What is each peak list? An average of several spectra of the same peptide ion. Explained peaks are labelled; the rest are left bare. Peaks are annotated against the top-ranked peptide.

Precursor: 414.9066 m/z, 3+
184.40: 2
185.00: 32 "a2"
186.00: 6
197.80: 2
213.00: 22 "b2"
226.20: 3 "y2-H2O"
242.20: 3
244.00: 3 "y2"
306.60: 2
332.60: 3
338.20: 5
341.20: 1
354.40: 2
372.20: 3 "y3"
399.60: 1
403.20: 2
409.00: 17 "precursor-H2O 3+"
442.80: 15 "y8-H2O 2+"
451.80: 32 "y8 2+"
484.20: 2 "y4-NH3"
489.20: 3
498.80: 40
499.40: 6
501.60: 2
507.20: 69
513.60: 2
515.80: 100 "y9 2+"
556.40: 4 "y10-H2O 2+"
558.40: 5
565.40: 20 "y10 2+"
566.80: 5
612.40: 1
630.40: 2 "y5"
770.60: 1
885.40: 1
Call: LVQSGKEEKPK
ID confidence: firm
Modified residues: none | Calculated monoisotopic mass: 1241.6980 Da | Intensity explained: 61% | Order not shown by the fragments: S4-K6, P10-K11

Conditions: Sample: Danio rerio. Spectra were acquired by CID fragmentation. Expect fragment mass errors of up to 0.5 m/z.